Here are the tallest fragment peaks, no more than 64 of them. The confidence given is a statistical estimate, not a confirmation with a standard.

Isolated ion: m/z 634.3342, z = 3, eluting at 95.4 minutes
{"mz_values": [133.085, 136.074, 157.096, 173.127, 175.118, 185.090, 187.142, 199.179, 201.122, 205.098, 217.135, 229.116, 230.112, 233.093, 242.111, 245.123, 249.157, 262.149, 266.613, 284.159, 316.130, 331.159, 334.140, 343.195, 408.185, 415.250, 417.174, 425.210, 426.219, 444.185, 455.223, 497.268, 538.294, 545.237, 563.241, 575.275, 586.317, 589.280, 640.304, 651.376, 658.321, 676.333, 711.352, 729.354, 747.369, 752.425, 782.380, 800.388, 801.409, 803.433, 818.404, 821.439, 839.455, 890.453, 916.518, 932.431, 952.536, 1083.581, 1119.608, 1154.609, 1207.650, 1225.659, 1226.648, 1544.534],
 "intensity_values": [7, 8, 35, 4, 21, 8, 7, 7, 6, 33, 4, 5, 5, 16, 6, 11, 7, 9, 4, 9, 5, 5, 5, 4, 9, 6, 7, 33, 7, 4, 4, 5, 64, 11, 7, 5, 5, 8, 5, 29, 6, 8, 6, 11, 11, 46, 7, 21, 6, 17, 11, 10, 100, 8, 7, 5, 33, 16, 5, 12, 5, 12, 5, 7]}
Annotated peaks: {"175.118": "y1", "262.149": "y2", "425.210": "y3", "538.294": "y4", "651.376": "y5", "752.425": "y6", "839.455": "y7", "952.536": "y8", "1083.581": "y9", "1154.609": "y10", "1225.659": "y11", "233.093": "b2", "334.140": "b3", "563.241": "b6", "676.333": "b7", "747.369": "b8", "818.404": "b9", "245.123": "y2-NH3", "408.185": "y3-NH3", "821.439": "y7-H2O", "1207.650": "y11-H2O", "316.130": "b3-H2O", "417.174": "b4-H2O", "545.237": "b6-H2O", "658.321": "b7-H2O", "729.354": "b8-H2O", "800.388": "b9-H2O", "205.098": "a2", "173.127": "LS-CO internal", "201.122": "LS internal", "230.112": "TGA internal", "331.159": "TTGA internal", "343.195": "TGAI internal", "415.250": "LSTI internal", "136.074": "imm Y"}
Candidate: TMTTGAIAAMLSTILYSR - confident
Modified residues: none
Matched intensity: 74%
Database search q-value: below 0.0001
Source protein: Proteasome subunit beta (PSMB1, A0A8C0N5D2)
Neutral mass: 1899.981 Da
Order not fixed by the main ion series: T1-M2, T4-A6

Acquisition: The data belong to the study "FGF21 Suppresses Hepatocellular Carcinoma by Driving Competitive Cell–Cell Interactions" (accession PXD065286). Sample species: Canis lupus familiaris. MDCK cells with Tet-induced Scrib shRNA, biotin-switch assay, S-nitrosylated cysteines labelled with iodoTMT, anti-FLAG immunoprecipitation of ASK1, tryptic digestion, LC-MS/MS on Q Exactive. Digestion: trypsin. Tandem mass spectra were obtained on Q Exactive.